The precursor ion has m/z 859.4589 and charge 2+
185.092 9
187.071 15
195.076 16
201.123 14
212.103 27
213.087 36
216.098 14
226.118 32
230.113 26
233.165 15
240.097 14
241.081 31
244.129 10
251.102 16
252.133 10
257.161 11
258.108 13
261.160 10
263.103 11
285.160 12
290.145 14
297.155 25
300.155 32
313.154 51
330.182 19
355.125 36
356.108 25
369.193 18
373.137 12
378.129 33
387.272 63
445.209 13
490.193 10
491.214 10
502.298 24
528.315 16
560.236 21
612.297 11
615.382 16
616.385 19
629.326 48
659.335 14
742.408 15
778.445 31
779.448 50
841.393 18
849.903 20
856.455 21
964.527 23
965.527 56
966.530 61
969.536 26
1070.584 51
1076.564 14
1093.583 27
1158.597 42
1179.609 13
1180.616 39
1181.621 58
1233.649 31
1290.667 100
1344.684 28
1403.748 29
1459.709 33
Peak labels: 290.145 -> y2, 629.326 -> y5, 742.408 -> y6, 856.455 -> y7, 969.536 -> y8, 1070.584 -> y9, 1233.649 -> y10, 1290.667 -> y11, 1403.748 -> y12, 244.129 -> b3, 612.297 -> y5-17, 226.118 -> b3-18, 297.155 -> b4-18
Candidates, best first: {"GVSALGYTLNIPLEDR": "99%"}
Mods: none | Error: -0.8 ppm | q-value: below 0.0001 | Organism: Chlorobaculum tepidum | Observed mass: 1716.903 Da | Order taken from the database: G1-S3, P12-E14, D15-R16
Likely interfering peptide: QEDYSQWYIDLVR, charge 2, m/z 857.91; its peaks: 258.108 -> b2, 373.137 -> b3, 387.272 -> y3, 502.298 -> y4, 615.382 -> y5, 778.445 -> y6, 964.527 -> y7, 1179.609 -> y9

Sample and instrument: The sample was prepared from Chlorobaculum tepidum TLS. Recorded for this sample: material: whole cell lysate; time: 40 hours post incubation. Proteolytic enzyme: trypsin. Precursor fragmentation: HCD.